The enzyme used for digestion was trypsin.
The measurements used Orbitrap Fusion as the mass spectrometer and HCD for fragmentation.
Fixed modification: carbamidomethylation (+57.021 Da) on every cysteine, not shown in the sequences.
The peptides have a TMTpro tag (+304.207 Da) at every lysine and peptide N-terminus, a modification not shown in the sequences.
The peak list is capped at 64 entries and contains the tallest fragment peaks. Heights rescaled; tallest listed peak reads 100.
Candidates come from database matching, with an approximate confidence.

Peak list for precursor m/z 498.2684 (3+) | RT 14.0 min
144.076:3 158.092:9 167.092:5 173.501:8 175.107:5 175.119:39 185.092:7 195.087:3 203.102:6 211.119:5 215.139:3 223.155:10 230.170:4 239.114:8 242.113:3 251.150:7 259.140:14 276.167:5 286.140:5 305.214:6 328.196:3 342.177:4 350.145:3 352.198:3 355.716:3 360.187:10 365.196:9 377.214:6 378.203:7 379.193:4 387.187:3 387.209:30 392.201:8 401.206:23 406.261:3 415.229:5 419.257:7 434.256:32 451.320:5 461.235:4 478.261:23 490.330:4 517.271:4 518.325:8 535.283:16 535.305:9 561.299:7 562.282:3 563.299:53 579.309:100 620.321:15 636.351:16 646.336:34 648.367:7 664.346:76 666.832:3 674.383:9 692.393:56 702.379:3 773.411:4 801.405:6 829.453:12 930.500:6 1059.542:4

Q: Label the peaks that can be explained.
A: [(175.119, "y_1"), (276.167, "y_2"), (377.214, "y_3"), (478.261, "y_4"), (579.309, "y_5"), (692.393, "y_6"), (829.453, "y_7"), (415.229, "y_7^2"), (930.500, "y_8"), (1059.542, "y_9"), (434.256, "b_1"), (563.299, "b_2"), (664.346, "b_3"), (801.405, "b_4"), (401.206, "b_4^2"), (158.092, "y_1-NH3"), (259.140, "y_2-NH3"), (360.187, "y_3-NH3"), (461.235, "y_4-NH3"), (561.299, "y_5-H2O"), (562.282, "y_5-NH3"), (674.383, "y_6-H2O"), (646.336, "b_3-H2O"), (392.201, "b_4-H2O^2"), (406.261, "a_1"), (535.305, "a_2"), (636.351, "a_3"), (773.411, "a_4"), (175.107, "TT-CO internal"), (185.092, "TT-H2O internal"), (203.102, "TT internal"), (211.119, "TH-CO internal"), (215.139, "IT internal"), (223.155, "HI-CO internal"), (239.114, "TH internal"), (251.150, "HI internal"), (352.198, "THI internal"), (305.214, "whole tag")]

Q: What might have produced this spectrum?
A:
  EETHITTTTR: 99%

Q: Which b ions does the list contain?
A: b1, b2, b3 and b4.

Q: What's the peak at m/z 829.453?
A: The ion observed at m/z 829.453 is y_7. It represents the last 7 residues (HITTTTR), charge 1+.

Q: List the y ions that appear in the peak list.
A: y1, y2, y3, y4, y5, y6, y7, y8 and y9.

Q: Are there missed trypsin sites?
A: No site was missed.